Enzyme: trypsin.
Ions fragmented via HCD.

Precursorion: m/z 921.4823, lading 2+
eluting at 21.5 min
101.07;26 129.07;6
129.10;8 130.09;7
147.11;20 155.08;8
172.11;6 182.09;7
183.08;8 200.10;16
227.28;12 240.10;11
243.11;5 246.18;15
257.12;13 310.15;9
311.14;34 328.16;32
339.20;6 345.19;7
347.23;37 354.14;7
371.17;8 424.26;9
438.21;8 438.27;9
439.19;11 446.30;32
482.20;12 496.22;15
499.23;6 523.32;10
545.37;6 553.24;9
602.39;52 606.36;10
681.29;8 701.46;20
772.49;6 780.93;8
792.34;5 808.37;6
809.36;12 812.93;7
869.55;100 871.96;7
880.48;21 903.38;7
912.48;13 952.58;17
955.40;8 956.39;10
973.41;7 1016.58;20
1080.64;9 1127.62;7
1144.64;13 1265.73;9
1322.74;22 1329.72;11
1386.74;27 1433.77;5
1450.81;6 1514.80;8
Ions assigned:
mz,ion
147.11,y1
246.18,y2
347.23,y3
446.30,y4
545.37,y5
602.39,y6
701.46,y7
772.49,y8
869.55,y9
1016.58,y10
1144.64,y11
1329.72,y13
1386.74,y14
1514.80,y15
200.10,b2
328.16,b3
973.41,b9
129.10,y1-H2O
130.09,y1-NH3
952.58,y10-CH4SO
1080.64,y11-CH4SO
1127.62,y11-NH3
1322.74,y14-CH4SO
1450.81,y15-CH4SO
812.93,y16-H2O 2+
182.09,b2-H2O
183.08,b2-NH3
310.15,b3-H2O
311.14,b3-NH3
438.21,b4-H2O
439.19,b4-NH3
496.22,b5-NH3
553.24,b6-NH3
681.29,b7-NH3
808.37,b8-H2O
809.36,b8-NH3
955.40,b9-H2O
956.39,b9-NH3
101.07,a1
172.11,a2
912.48,parent-H2O 2+
243.11,internal QGG
257.12,internal QQ
371.17,internal QQGG
424.26,internal PAVGV
523.32,internal PAVGVV
Potential peptides:
- QAQQGGQQM(+15.99)PAVGVVTVK	firm
PTMs: oxidation on M9 | Molecular formula: C77H132N24O26S | Precursor mass error: +1.9 ppm | Explained intensity: 83% | Bonds covered: 15 of 17 | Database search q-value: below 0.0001